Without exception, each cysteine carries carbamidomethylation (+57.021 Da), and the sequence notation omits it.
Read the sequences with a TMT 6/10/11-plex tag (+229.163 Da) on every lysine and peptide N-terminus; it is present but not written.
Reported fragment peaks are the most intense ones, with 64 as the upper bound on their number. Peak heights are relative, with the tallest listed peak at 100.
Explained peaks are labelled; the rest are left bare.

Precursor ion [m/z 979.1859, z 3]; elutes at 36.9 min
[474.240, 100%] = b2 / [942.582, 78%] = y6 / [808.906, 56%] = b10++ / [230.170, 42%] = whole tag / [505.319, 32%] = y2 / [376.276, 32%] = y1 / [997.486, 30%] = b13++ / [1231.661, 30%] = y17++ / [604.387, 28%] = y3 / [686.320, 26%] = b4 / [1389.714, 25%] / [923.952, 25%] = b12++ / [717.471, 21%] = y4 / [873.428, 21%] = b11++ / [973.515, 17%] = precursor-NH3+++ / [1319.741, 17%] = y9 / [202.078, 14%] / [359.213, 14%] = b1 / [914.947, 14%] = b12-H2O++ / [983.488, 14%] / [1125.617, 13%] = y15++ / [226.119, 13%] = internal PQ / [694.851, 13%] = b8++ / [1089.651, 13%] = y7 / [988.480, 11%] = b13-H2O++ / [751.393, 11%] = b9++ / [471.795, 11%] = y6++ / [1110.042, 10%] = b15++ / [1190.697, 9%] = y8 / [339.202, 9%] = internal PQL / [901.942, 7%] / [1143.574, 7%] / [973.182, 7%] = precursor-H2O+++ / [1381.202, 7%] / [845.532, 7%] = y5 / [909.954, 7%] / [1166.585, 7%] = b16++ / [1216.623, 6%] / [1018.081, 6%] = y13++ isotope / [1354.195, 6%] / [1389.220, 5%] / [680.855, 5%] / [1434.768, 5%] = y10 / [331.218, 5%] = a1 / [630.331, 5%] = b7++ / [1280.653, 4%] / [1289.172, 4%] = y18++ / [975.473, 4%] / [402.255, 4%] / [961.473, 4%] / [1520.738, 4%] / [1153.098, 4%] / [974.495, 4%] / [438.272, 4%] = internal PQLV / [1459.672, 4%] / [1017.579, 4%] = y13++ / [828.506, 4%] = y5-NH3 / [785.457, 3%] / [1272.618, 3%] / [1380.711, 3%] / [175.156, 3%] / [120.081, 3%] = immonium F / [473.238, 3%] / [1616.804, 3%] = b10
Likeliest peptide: EDPDSEKELDETFPQLVEK (confidence 0.99)
Molecular formula: C121[13C]12H210N25[15N]3O45
Calculated monoisotopic mass: 2934.5318 Da
Precursor mass error: +1.4 ppm
Explained intensity: 83%
Cleavages seen: 16 of 18
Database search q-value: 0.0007
Observed mass: 2934.536 Da
Order taken from the database: P3-D4, S5-E6

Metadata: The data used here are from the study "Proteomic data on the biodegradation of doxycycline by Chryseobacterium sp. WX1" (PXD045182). This sample is of Chryseobacterium sp. P567 origin. Recorded for this sample: strain: WX1; material: cells; time: 24 h; medium: doxycycline degradation medium. Digestion protease: trypsin. MS2 spectra: HCD, acquired on Orbitrap Exploris 480.